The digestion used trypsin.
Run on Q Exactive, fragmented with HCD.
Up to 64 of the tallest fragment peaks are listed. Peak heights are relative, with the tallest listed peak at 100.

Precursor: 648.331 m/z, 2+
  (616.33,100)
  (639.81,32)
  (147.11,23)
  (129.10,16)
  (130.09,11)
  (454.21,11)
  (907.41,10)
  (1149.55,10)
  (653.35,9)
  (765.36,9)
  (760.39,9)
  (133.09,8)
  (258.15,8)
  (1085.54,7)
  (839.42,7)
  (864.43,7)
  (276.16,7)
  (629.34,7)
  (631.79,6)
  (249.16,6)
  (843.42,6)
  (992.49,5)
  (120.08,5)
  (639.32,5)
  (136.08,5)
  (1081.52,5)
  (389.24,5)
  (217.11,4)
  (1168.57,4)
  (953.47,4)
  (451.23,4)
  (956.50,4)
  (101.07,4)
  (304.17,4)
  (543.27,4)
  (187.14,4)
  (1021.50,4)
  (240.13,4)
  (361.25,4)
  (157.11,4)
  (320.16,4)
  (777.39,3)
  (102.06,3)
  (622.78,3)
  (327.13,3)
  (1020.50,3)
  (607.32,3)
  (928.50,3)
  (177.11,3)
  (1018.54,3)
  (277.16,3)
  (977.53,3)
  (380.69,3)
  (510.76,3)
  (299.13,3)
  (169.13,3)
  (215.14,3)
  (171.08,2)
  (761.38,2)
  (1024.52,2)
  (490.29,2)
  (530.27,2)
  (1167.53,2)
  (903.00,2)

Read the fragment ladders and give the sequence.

A precursor at m/z 648.331 with charge 2+ means a neutral mass of 1294.647 Da.

We read the y series from the C-terminus, starting from water plus a proton (19.018):
y1 147.11: +128.09 = K
y2 276.16: +129.05 = E
y3 389.24: +113.08 = L/I
y(n) 992.49: +603.25 = a stretch that the mass alone does not identify
Gap from the last y ion to MH+: 303.16 = a gap consistent with F + R

b series, read from the N-terminus, beginning at a proton (1.007):
b2 304.17: +303.16 = a gap consistent with F + R
b4 530.27: +226.10 = a gap consistent with E + P
b5 629.34: +99.07 = V
b6 760.39: +131.05 = M
b7 907.41: +147.02 = M(+15.99)
b8 1020.50: +113.09 = L/I
b9 1149.55: +129.05 = E
(MH+ - H2O) less the final b ion: 128.09 = K

That gives <303.16><226.10>VMM(ox)LEK; these steps do not settle the rest. L is written for L/I.

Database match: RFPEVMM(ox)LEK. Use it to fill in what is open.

The gap of 303.16 is RF, calculated 303.170.
The gap of 226.10 is PE, calculated 226.095.
The whole peptide comes to 1294.641 Da, against 1294.647 measured.

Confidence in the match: 98%
Peaks accounted for: 102.06 -> immonium E; 120.08 -> immonium F; 129.10 -> y1-H2O; 130.09 -> y1-NH3; 147.11 -> y1; 258.15 -> y2-H2O; 276.16 -> y2; 304.17 -> b2; 380.69 -> b6^2; 389.24 -> y3; 454.21 -> b7^2; 510.76 -> b8^2; 530.27 -> b4; 616.33 -> precursor-CH4SO^2; 629.34 -> b5; 639.32 -> precursor-H2O^2; 639.81 -> precursor-NH3^2; 760.39 -> b6; 843.42 -> b7-CH4SO; 907.41 -> b7; 956.50 -> b8-CH4SO; 992.49 -> y8; 1020.50 -> b8; 1021.50 -> b8 M+1; 1085.54 -> b9-CH4SO; 1149.55 -> b9